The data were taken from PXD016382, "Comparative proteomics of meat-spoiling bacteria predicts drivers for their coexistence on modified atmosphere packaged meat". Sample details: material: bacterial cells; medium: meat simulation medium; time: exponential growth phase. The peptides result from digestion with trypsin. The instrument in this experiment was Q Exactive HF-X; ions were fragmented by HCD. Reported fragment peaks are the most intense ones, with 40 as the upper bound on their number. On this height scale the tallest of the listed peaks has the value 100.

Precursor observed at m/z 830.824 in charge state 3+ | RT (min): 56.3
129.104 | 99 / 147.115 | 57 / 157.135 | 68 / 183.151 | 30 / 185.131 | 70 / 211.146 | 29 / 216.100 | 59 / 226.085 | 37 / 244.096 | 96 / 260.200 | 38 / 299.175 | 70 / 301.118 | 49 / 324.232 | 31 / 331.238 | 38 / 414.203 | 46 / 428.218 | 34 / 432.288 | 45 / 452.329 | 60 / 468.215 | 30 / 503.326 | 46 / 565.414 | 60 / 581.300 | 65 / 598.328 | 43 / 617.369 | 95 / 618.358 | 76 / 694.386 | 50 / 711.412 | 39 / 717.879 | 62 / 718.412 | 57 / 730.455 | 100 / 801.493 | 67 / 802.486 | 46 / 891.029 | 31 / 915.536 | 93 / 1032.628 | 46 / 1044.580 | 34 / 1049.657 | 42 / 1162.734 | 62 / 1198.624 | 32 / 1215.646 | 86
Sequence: LANEGLIKPILLGNENAINATAIK (99%)
Modifications: none
Theoretical neutral mass: 2489.4217 Da
Cleavages seen: 18 of 23
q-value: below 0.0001
Measured neutral mass: 2489.450 Da
Ion assignments:
129.104 | 99 y1-H2O / 147.115 | 57 y1 / 157.135 | 68 a2 / 183.151 | 30 internal-PI-CO / 185.131 | 70 b2 / 211.146 | 29 internal-PI / 216.100 | 59 internal-NE-CO / 226.085 | 37 internal-NE-H2O / 244.096 | 96 internal-NE / 260.200 | 38 y2 / 299.175 | 70 b3 / 301.118 | 49 internal-NEG / 324.232 | 31 internal-PIL / 331.238 | 38 y3 / 414.203 | 46 internal-NEGL / 428.218 | 34 b4 / 432.288 | 45 y4 / 452.329 | 60 internal-LIKP / 468.215 | 30 b5-NH3 / 503.326 | 46 y5 / 565.414 | 60 ? / 581.300 | 65 b6-NH3 / 598.328 | 43 b6 / 617.369 | 95 y6 / 618.358 | 76 ? / 694.386 | 50 b7-NH3 / 711.412 | 39 b7 / 717.879 | 62 ? / 718.412 | 57 ? / 730.455 | 100 y7 / 801.493 | 67 y8 / 802.486 | 46 ? / 891.029 | 31 ? / 915.536 | 93 y9 / 1032.628 | 46 b10-NH3 / 1044.580 | 34 y10 / 1049.657 | 42 b10 / 1162.734 | 62 b11 / 1198.624 | 32 y12-NH3 / 1215.646 | 86 y12